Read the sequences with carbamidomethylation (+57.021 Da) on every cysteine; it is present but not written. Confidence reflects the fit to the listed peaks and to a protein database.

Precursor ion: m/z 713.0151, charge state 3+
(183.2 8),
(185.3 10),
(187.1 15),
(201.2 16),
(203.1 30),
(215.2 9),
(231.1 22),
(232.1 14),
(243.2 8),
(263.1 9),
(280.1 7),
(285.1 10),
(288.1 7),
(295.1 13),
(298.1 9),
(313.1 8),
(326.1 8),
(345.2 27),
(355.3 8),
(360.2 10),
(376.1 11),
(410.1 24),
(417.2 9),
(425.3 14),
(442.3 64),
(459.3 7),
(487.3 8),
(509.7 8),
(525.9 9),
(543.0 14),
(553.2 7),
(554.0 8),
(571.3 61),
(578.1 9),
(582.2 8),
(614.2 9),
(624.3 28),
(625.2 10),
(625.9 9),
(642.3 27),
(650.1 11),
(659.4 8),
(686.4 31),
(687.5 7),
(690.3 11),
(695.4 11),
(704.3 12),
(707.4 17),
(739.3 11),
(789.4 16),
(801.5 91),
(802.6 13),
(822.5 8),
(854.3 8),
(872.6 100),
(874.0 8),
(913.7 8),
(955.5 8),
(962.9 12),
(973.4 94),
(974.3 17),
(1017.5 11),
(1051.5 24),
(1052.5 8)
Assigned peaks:
232.1: y2
571.3: y5
686.4: y6
801.5: y7
872.6: y8
973.4: y9
487.3: y9(2+)
231.1: b2
642.3: b6
789.4: b7
1051.5: b9
215.2: y2-NH3
854.3: y8-H2O
203.1: a2
345.2: b3 or y3
425.3: y4-NH3 or b4-NH3
442.3: y4 or b4
624.3: b6-H2O or b11-H2O(2+)
707.4: prec-H2O(3+)
687.5: y6+i
802.6: y7+i
974.3: y9+i
1052.5: b9+i
Likeliest peptide: MVNPTVFFDITADDEPLGR (confidence 0.99)
Mods: none | Molecular formula: C95H145N23O31S | Calculated mass: 2136.0198 Da | Precursor error: +1.7 ppm | Explained intensity: 64% | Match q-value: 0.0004

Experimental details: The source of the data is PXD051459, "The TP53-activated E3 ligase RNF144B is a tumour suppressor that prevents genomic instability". Species sampled: Mus musculus. Sample details: material: oncogene-expressing (E1A, HRas G12V) mouse embryonic fibroblasts; genotype: control shRNA (Renilla); medium: DMEM with 10% FBS. Digestion enzyme: trypsin. Instrument and fragmentation method: Orbitrap Eclipse, HCD. Fragment masses are of low resolution, good to about 0.5 m/z.